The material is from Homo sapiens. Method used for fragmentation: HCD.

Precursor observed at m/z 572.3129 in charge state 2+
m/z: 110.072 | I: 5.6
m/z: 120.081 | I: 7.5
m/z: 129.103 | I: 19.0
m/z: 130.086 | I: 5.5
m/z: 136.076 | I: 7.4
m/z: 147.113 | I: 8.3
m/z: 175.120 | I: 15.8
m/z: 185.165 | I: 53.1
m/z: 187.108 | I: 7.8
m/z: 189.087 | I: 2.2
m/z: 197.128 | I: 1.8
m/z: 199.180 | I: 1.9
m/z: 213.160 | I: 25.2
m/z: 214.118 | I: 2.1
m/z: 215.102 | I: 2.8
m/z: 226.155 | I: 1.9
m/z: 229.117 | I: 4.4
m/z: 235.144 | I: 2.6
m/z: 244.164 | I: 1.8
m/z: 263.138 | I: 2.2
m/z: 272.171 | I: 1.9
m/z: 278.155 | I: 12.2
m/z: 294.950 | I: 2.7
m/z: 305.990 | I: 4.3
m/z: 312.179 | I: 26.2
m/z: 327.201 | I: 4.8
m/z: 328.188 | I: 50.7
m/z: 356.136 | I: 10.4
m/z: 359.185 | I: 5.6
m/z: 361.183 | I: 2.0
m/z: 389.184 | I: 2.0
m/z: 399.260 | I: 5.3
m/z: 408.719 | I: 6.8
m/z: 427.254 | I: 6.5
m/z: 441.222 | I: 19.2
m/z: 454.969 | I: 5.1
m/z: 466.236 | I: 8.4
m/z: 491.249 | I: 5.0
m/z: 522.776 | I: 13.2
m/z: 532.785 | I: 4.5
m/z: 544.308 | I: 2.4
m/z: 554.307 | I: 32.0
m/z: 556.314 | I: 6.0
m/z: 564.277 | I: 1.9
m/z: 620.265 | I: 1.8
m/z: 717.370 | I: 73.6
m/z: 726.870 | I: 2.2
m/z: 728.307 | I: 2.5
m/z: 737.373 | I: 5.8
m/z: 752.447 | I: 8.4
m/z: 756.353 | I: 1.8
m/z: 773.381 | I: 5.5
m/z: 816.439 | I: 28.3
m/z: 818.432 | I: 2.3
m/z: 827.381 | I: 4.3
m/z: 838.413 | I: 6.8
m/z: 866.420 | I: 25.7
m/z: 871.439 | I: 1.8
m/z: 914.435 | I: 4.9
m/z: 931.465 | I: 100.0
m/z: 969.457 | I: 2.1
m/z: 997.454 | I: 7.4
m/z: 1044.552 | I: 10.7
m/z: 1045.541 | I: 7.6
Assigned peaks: y1+ at 175.120, y2+ at 312.179, y3+ at 441.222, y4+ at 554.307, y5+ at 717.370, y5++ at 359.185, y6+ at 816.439, y6++ at 408.719, y7+ at 931.465, y7++ at 466.236, y8+ at 1044.552, y8++ at 522.776, b2+ at 213.160, b3+ at 328.188, b4+ at 427.254, y7-NH3+ at 914.435, a2+ at 185.165, a4+ at 399.260, int(DV-CO) at 187.108, int(DV) at 215.102, int(LD) at 229.117, int(VY-CO) at 235.144, int(VY) at 263.138, int(LDVY) at 491.249, H immonium at 110.072, Y immonium at 136.076
Candidates:
  VLDVYIEHR (secure)
Modifications: none
Chemical formula: C52H82N14O15
Theoretical neutral mass: 1142.6084 Da
Explained intensity: 73%
Backbone bonds with an ion: 8 of 8
Protein match: DNA replication licensing factor MCM7 (MCM7, P33993)
Protein's organism: Homo sapiens
Measured neutral mass: 1142.611 Da